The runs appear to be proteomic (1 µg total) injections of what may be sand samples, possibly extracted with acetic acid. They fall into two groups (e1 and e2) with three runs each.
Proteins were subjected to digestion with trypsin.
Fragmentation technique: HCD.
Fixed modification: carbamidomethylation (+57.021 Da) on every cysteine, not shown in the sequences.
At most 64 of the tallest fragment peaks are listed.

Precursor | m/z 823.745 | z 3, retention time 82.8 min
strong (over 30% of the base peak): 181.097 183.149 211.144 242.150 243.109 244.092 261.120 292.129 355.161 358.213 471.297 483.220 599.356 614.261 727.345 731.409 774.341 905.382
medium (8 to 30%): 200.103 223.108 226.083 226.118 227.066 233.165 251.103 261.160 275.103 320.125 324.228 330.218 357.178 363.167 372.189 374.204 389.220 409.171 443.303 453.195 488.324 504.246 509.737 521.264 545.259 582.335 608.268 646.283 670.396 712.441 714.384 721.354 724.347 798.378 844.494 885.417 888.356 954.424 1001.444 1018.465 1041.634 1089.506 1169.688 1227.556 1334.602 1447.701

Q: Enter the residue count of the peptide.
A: The peptide has 21 residues.

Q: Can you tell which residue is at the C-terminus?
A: Asparagine, symbol N.

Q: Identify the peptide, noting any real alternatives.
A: YQPQEQMIASSYAQLPLFLQN
Probability correct: 99%

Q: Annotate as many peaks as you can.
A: 358.213 is int(PLF), 731.409 is y6+, 292.129 is b2+, 243.109 is y2-H2O+, 905.382 is b7+, 483.220 is int(QPQE), 244.092 is y2-NH3+, 614.261 is int(PQEQM), 355.161 is int(PQE), 261.120 is y2+, 599.356 is int(PLFLQ), 727.345 is int(PQEQMI), 471.297 is int(LPLF), 774.341 is b6+, 1018.465 is b8+, 275.103 is b2-NH3+, 1089.506 is b9+, 374.204 is y3+, 363.167 is int(YAQ), 844.494 is y7+, 389.220 is int(FLQ), 714.384 is y6-NH3+, 357.178 is y3-NH3+, 646.283 is b5+, 888.356 is b7-NH3+, 409.171 is int(ASSY), 324.228 is int(LPL), 504.246 is y4-NH3+, 1001.444 is b8-NH3+

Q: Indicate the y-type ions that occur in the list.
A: y2, y3, y6 and y7.

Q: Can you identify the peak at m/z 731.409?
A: m/z 731.409, ion y6+, the last 6 residues (PLFLQN), charge 1+.